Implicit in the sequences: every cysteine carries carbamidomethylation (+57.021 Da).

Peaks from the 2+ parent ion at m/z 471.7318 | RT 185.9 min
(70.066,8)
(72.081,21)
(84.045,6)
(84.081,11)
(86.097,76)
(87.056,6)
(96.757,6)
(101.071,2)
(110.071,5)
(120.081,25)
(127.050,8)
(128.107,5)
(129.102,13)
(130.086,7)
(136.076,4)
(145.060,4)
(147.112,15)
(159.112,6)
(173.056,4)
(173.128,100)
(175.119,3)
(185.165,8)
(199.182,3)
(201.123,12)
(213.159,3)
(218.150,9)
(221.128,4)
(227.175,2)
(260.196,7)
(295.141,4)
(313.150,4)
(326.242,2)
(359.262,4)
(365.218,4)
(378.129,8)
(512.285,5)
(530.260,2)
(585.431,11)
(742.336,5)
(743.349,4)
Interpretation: SIDDFFAK
Match probability: 0.99
Formula: C44H63N9O14; Calculated monoisotopic mass: 941.4494 Da; Matched intensity: 67%; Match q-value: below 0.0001; Source protein: Uncharacterized protein (TRIADDRAFT_62000, B3SCK0); Protein positions: 5-12
Matched peaks: 173.128 [a2+] | 86.097 [imm. L/I] | 120.081 [imm. F] | 147.112 [y1+] | 129.102 [y1-H2O+] | 201.123 [b2+] | 84.081 [imm. K-NH3] | 218.150 [y2+] | 378.129 [int(DDF)] | 130.086 [y1-NH3+] | 742.336 [y6+] | 512.285 [y4+] | 365.218 [y3+] | 295.141 [int(FF)]

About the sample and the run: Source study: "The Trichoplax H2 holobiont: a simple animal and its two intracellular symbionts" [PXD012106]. In terms of species, the sample is from Trichoplax sp. H2. Sample details: material: whole animals. Digestion: trypsin. Instrument: Q Exactive, HCD.